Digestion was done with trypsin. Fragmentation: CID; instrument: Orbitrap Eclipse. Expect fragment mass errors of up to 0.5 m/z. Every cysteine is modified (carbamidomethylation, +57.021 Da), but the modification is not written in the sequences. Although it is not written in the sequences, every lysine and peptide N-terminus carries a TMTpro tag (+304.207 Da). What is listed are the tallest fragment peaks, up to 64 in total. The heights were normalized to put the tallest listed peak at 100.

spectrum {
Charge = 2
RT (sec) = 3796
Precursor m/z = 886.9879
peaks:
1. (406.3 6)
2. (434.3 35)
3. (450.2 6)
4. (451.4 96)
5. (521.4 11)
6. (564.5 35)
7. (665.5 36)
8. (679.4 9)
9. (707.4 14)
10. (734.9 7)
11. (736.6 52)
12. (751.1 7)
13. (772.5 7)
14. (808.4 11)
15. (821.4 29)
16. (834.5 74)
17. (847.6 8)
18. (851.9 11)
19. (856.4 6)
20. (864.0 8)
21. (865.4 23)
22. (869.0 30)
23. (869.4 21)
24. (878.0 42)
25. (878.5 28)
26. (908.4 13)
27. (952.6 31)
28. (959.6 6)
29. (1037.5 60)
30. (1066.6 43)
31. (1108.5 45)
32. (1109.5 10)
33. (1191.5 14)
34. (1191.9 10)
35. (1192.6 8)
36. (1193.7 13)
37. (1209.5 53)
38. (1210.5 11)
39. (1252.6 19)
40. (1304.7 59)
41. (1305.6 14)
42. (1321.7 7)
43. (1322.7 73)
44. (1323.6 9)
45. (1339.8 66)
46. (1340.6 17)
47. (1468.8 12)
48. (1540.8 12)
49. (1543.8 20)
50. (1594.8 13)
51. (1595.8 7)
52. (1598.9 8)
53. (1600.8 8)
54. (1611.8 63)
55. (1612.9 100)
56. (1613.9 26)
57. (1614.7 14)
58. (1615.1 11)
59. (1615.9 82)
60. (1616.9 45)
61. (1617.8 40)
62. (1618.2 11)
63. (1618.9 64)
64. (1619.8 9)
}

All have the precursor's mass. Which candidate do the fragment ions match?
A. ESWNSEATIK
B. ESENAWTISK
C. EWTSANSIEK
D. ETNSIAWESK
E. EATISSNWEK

A, peptide ESWNSEATIK. Ion types: b and y; matched: 18 for A, 6 for B, 6 for C, 6 for D and 5 for E.

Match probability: 0.99
Peak annotations:
a1: 406.3
b1: 434.3
y1: 451.4
b2: 521.4
y2: 564.5
y3: 665.5
a3: 679.4
b3: 707.4
y4: 736.6
b4: 821.4
y5-H2O: 847.6
y5: 865.4
precursor-H2O(2+): 878.0
b5: 908.4
y6: 952.6
b6: 1037.5
y7: 1066.6
b7: 1108.5
b7 isotope: 1109.5
b8-H2O: 1191.5
b8: 1209.5
b8 isotope: 1210.5
y8: 1252.6
b9-H2O: 1304.7
y9-H2O: 1321.7
b9: 1322.7
b9 isotope: 1323.6
y9: 1339.8
y9 isotope: 1340.6